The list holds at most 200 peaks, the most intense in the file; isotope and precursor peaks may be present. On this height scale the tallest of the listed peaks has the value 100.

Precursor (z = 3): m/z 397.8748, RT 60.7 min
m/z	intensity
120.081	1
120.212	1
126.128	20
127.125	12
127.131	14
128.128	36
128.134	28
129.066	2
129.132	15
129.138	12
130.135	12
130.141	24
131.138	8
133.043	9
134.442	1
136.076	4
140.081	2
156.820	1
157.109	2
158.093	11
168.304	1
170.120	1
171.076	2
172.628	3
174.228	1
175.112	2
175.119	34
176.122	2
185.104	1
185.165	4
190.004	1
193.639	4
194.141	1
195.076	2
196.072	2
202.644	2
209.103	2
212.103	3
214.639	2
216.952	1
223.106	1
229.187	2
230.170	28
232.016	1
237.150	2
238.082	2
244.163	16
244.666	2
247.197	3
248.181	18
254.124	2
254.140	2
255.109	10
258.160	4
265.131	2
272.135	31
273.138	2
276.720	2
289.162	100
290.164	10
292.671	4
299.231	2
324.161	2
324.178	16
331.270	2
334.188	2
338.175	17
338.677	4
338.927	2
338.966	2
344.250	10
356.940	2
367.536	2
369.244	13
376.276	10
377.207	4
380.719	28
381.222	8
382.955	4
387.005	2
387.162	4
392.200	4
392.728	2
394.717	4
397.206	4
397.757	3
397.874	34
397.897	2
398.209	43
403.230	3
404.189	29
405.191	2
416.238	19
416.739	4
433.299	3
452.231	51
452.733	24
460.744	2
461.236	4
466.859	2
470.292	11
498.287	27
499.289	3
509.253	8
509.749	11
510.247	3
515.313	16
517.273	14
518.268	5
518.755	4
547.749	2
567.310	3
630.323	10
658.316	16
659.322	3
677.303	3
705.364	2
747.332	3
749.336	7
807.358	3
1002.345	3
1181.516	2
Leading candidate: (tmt)-REC(cam)LDNR
Estimated confidence: 99%
Mods: a TMT 6/10/11-plex tag on the N-terminus and carbamidomethylation on C3; Theoretical neutral mass: 1190.6029 Da; Error: -0.3 ppm; Share of listed intensity explained: 68%; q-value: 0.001; From protein: Osteoclast-stimulating factor 1 (OSTF1, Q92882); Protein positions: 90-96; Species: Homo sapiens; Specificity: one end was not made by the enzyme
Explained peaks: 126.128 (reporter ion), 127.125 (reporter ion), 127.131 (reporter ion), 128.128 (reporter ion), 128.134 (reporter ion), 129.132 (reporter ion), 129.138 (reporter ion), 130.135 (reporter ion), 130.141 (reporter ion), 131.138 (reporter ion), 133.043 (immonium C(cam)), 157.109 (y1-H2O), 158.093 (y1-NH3), 175.119 (y1), 176.122 (y1 isotope), 193.639 (b1²⁺), 194.141 (b1²⁺ isotope), 230.170 (tag ion), 258.160 (b2²⁺), 272.135 (y2-NH3), 273.138 (y2-NH3 isotope), 289.162 (y2), 290.164 (y2 isotope), 338.175 (b3²⁺), 338.677 (b3²⁺ isotope), 387.162 (y3-NH3), 392.200 (precursor-NH3³⁺), 394.717 (b4²⁺), 397.874 (precursor³⁺), 398.209 (precursor³⁺ isotope), 404.189 (y3), 405.191 (y3 isotope), 452.231 (b5²⁺), 452.733 (b5²⁺ isotope), 498.287 (b2-NH3), 499.289 (b2-NH3 isotope), 509.253 (b6²⁺), 515.313 (b2), 517.273 (y4), 658.316 (b3-NH3), 659.322 (b3-NH3 isotope), 677.303 (y5)

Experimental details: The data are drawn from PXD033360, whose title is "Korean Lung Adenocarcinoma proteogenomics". The origin of the sample is Homo sapiens. Sample conditions: material: lung tissue; clinical group: never-smoker lung adenocarcinoma without EGFR or ALK alteration; extract: tryptic peptides, high-pH reversed-phase fraction, global proteome; fraction: 10. The sample was digested using trypsin. These are HCD spectra acquired on Q Exactive.